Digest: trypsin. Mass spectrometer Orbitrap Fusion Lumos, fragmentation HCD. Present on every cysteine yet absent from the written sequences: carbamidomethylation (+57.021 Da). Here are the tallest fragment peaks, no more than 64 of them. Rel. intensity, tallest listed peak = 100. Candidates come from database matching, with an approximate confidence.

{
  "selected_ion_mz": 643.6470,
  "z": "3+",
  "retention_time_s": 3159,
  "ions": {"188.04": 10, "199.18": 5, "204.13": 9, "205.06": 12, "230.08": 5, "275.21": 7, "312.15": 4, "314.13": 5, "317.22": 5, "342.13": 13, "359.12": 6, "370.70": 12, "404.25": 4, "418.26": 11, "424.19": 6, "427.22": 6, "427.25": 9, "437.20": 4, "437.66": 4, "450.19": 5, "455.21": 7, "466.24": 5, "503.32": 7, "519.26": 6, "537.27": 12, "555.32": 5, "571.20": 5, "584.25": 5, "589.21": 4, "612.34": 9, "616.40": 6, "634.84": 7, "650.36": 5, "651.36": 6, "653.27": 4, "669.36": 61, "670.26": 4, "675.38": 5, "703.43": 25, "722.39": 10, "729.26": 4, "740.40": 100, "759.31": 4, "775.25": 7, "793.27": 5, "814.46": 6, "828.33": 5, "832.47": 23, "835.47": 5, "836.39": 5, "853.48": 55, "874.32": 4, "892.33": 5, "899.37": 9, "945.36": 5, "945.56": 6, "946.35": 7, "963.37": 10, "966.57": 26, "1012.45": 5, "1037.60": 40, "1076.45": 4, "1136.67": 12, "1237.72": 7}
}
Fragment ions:
204.13: y2 +GK
317.22: y3 +L
418.26: y4 +T
555.32: y5 +H
612.34: y6 +G
669.36: y7 +G
740.40: y8 +A
370.70: y8(2+)
853.48: y9 +I
427.25: y9(2+)
966.57: y10 +L
1037.60: y11 +A
1136.67: y12 +V
1237.72: y13 +T
205.06: b2 +GM[+15.9949]
793.27: b7
892.33: b8 +V
963.37: b9 +A
1076.45: b10 +L
651.36: y7-18
722.39: y8-18
835.47: y9-18
675.38: y14-17(2+)
729.26: b7-64
775.25: b7-18
828.33: b8-64
874.32: b8-18
899.37: b9-64
945.36: b9-18
946.35: b9-17
1012.45: b10-64
230.08: internal-ND
359.12: internal-NDE
Candidates, best first:
1. GM[+15.9949]NDEETVALIAGGHTLGK (prob. 99%)
Mass error: -6.1 ppm
Observed mass: 1927.919 Da